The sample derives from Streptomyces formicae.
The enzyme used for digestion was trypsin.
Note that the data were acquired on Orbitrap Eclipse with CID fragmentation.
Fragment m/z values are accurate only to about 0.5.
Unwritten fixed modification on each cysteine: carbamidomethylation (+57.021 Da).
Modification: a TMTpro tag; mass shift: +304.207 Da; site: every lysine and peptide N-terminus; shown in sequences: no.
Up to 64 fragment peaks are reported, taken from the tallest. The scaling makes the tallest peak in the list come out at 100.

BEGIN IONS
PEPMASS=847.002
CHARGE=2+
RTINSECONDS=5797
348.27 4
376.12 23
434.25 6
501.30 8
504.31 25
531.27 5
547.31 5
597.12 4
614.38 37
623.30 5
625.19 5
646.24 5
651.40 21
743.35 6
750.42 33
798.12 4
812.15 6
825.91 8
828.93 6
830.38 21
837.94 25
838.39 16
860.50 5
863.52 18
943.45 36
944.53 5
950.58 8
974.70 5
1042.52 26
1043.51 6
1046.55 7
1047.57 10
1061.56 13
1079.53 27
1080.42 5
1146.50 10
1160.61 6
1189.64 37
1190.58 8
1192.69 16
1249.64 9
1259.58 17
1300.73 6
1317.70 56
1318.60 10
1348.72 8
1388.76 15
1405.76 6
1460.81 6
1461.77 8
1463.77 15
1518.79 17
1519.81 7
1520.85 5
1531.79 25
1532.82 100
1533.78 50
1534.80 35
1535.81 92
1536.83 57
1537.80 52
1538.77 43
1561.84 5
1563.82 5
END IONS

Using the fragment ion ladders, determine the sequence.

Precursor m/z = 847.002, charge = 2+, neutral mass = 1691.989 Da.

Reading from the C-terminal end, the y series starts at water plus a proton (19.018):
y ion 501.30: +482.28 = an open gap
y ion 614.38: +113.08 = L/I
y ion 743.35: +128.97 = E
y ion 830.38: +87.03 = S
y ion 943.45: +113.07 = L/I
y ion 1042.52: +99.07 = V
y ion 1189.64: +147.12 = F
y ion 1317.70: +128.06 = Q
Gap between the last y ion and the whole peptide (MH+): 375.30 = A with the terminal +304.21

Take a proton (1.007) as the start and read the b series from the N-terminus:
b1 376.12: +375.11 = A with the terminal +304.21
b2 504.31: +128.19 = Q
b3 651.40: +147.09 = F
b4 750.42: +99.02 = V
b5 863.52: +113.10 = L/I
b6 950.58: +87.06 = S
b7 1079.53: +128.95 = E
b8 1192.69: +113.16 = L/I
b9 1249.64: +56.95 = G
b10 1348.72: +99.08 = V
b11 1405.76: +57.04 = G
b12 1518.79: +113.03 = L/I
From the final b ion to the whole peptide (MH+ minus water): 156.20 = R

The peptide in the match is AQFVLSEIGVGLR, at 1691.989 Da by calculation. Telling L from I takes more than these masses.

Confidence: 0.99
Explained peaks:
y5: 501.30
y6: 614.38
y7: 743.35
y8: 830.38
y9: 943.45
y10: 1042.52
y11: 1189.64
y12: 1317.70
b1: 376.12
b2: 504.31
b3: 651.40
b4: 750.42
b5: 863.52
b6: 950.58
b7: 1079.53
b8: 1192.69
b9: 1249.64
b10: 1348.72
b11: 1405.76
b12: 1518.79
y12-NH3: 1300.73
b7-H2O: 1061.56
b11-NH3: 1388.76
a1: 348.27
a3: 623.30
parent-H2O²⁺: 837.94
y9 iso1: 944.53
y10 iso1: 1043.51
b7 iso1: 1080.42
y11 iso1: 1190.58
y12 iso1: 1318.60
b12 iso1: 1519.81